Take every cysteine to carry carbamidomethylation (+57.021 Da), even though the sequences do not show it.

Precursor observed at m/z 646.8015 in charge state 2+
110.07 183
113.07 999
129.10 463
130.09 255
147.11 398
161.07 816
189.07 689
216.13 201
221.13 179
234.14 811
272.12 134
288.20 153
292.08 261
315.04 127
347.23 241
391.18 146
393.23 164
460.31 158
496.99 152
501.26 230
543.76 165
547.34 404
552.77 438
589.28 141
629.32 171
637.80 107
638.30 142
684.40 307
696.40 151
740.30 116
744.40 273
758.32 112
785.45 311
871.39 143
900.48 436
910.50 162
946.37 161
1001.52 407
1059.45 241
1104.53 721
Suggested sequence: MCTDTHSLLSK
Probability correct: 99%
Close rivals: n/a
Molecular formula: C52H89N15O19S2 | Mass error: -1.2 ppm | Bond coverage: 9 of 10 | Precursor neutral mass: 1291.588 Da | Residues the ladder does not order: M1-C2
Fragment annotation: 110.07 [immonium H]; 129.10 [y1-H2O+]; 130.09 [y1-NH3+]; 147.11 [y1+]; 216.13 [y2-H2O+]; 234.14 [y2+]; 292.08 [b2+]; 347.23 [y3+]; 393.23 [y7++]; 460.31 [y4+]; 501.26 [y9++]; 547.34 [y5+]; 637.80 [p-H2O++]; 638.30 [p-H2O++ iso1]; 684.40 [y6+]; 785.45 [y7+]; 900.48 [y8+]; 946.37 [b8+]; 1001.52 [y9+]; 1059.45 [b9+]

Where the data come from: organism=Homo sapiens. Method used for fragmentation: HCD.